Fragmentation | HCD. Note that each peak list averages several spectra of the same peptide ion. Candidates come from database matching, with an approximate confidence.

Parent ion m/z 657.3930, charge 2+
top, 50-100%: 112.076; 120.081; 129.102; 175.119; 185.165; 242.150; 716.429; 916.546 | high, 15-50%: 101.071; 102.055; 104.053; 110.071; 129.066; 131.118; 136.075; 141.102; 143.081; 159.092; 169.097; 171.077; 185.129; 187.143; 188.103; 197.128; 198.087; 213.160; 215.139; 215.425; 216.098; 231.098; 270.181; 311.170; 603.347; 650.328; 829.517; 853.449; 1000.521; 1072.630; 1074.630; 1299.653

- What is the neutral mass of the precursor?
  Evaluating 2 × (m/z − 1.00728) gives 1312.771 Da.

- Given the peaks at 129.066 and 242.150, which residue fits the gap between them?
  Peak-to-peak difference 113.084; matches leucine or isoleucine (L/I), residue mass 113.084.

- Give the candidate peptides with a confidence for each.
  1. GALK[Formyl]SILSELVR, 99%

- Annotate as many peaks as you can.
  101.071 -> a2, 102.055 -> imm(E), 129.066 -> b2, 175.119 -> y1, 242.150 -> b3, 603.347 -> y5, 716.429 -> y6, 829.517 -> y7, 916.546 -> y8, 1072.630 -> y9

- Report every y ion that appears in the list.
  y1, y5, y6, y7, y8 and y9.

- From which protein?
  Large ribosomal subunit protein uL4 (rplD, P60723), residues 103 to 114.